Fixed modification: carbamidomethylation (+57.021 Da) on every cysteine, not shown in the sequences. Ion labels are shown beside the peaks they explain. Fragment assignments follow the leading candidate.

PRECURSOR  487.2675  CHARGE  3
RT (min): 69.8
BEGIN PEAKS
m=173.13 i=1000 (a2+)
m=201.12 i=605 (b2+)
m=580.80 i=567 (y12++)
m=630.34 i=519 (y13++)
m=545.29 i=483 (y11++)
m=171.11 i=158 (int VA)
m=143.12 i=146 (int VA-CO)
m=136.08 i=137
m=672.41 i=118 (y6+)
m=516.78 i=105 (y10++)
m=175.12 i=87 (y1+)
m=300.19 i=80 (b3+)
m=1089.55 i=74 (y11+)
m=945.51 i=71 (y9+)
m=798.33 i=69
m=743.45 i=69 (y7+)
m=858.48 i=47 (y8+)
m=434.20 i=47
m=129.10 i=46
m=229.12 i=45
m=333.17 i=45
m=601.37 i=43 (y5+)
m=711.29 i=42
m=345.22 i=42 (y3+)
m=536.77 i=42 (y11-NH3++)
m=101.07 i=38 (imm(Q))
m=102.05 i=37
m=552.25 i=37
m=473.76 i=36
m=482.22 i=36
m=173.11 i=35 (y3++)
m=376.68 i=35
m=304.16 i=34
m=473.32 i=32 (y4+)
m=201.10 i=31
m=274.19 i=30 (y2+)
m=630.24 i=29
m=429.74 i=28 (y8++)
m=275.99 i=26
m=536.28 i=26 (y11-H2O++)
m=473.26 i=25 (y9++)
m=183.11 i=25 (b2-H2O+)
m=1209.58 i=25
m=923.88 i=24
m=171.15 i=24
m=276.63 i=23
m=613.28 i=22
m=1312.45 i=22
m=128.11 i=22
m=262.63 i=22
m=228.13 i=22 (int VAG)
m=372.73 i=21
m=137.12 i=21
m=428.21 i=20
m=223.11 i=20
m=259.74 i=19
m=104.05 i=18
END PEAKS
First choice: TVVAGSSDAAQKAVR
Confidence: 99%
Close rivals: none
Modifications: none | Elemental formula: C60H106N20O22 | Mass error: +1.1 ppm | Bonds covered: 13 of 14 | Protein's organism: Homo sapiens | Precursor neutral mass: 1458.781 Da | Stretches of unproven order: T1-V2

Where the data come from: This sample is of Homo sapiens origin. Experimental condition: material: prostate tissue (FFPE radical prostatectomy); extract: whole cell protein extract, SAX fractionated; method: Super-SILAC spike-in reference, Q Exactive. Cleavage enzyme: trypsin. The data were collected using HCD fragmentation.